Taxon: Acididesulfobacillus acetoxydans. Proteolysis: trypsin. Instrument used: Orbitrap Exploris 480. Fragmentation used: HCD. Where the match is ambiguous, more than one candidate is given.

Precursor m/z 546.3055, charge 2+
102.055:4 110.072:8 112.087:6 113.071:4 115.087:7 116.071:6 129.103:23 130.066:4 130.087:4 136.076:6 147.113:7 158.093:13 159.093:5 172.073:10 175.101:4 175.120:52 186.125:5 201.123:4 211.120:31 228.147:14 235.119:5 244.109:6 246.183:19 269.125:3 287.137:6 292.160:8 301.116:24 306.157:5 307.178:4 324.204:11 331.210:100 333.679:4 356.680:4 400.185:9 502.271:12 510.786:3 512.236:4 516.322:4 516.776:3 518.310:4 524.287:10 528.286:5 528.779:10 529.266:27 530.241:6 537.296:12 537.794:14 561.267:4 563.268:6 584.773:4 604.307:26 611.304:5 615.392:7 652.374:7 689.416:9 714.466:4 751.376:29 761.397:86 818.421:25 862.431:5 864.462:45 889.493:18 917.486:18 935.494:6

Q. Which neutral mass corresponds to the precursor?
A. The calculation (m/z − 1.00728) × 2 returns 1090.596 Da.

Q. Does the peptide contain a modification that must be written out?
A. No.

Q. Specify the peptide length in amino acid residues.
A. 10 amino acid residues.

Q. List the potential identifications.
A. ARLFGTDGVR 99%

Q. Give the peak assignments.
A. 112.087 is imm R-NH3; 158.093 is y1-NH3; 175.120 is y1; 211.120 is b2-NH3; 228.147 is b2; 324.204 is b3-NH3; 331.210 is y3; 502.271 is y9-NH3 2+; 510.786 is y9 2+; 537.296 is precursor-H2O 2+; 537.794 is precursor-NH3 2+; 604.307 is y6; 751.376 is y7; 761.397 is b7; 818.421 is b8; 864.462 is y8; 889.493 is a9; 917.486 is b9

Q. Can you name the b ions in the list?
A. b2, b7, b8 and b9.